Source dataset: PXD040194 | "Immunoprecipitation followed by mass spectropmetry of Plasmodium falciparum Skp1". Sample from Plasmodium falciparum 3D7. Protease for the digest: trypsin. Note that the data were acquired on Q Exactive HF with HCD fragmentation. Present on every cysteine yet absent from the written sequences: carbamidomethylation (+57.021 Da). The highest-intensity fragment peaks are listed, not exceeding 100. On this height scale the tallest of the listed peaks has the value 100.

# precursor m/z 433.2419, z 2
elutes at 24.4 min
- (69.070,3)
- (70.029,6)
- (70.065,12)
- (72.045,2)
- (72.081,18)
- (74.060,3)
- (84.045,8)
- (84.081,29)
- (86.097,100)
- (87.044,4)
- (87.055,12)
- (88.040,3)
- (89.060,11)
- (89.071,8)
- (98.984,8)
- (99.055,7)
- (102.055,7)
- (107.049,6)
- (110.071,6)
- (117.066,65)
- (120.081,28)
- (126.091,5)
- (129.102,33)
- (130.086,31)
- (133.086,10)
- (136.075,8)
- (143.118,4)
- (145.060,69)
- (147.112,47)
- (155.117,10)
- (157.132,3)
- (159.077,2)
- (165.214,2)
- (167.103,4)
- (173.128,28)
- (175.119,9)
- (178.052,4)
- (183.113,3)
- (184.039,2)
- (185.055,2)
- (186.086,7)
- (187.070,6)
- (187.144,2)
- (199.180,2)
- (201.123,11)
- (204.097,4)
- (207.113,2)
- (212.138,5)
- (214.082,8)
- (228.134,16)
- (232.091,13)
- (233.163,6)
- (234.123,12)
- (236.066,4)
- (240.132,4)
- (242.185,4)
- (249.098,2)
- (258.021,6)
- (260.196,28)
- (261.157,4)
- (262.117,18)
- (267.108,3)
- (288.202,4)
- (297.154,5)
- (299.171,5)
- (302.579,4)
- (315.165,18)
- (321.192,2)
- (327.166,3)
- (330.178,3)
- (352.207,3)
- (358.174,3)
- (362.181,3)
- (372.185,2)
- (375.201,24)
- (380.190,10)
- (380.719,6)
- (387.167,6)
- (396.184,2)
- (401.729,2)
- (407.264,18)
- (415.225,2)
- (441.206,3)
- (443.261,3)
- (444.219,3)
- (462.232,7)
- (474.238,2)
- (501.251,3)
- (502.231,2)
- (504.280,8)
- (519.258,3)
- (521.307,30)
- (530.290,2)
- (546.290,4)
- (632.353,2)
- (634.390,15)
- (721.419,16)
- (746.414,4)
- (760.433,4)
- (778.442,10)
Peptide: SGSLNFLK (high, 99%)
PTMs: none
Chemical formula: C39H64N10O12
Mass error: -1.5 ppm
Explained intensity: 71%
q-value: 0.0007
From protein: Heat shock protein 90, putative (PF3D7_1118200, Q8III6)
Order taken from the database: none
Ions assigned: 84.081 = immonium K-NH3 | 86.097 = immonium L/I | 87.055 = immonium N | 117.066 = a2 | 120.081 = immonium F | 129.102 = y1-H2O | 130.086 = y1-NH3 | 145.060 = b2 | 147.112 = y1 | 173.128 = internal-SL-CO | 183.113 = internal-SL-H2O | 201.123 = internal-SL | 204.097 = a3 | 214.082 = b3-H2O | 228.134 = internal-LN | 232.091 = b3 | 234.123 = internal-NF-CO | 242.185 = y2-H2O | 260.196 = y2 | 261.157 = y4++ | 262.117 = internal-NF | 297.154 = internal-SLN-H2O | 315.165 = internal-SLN | 327.166 = b4-H2O | 352.207 = y6-H2O++ | 372.185 = internal-GSLN | 375.201 = internal-LNF | 380.719 = y7-H2O++ | 407.264 = y3 | 441.206 = b5-H2O | 462.232 = internal-SLNF | 504.280 = y4-NH3 | 521.307 = y4 | 634.390 = y5 | 721.419 = y6 | 760.433 = y7-H2O | 778.442 = y7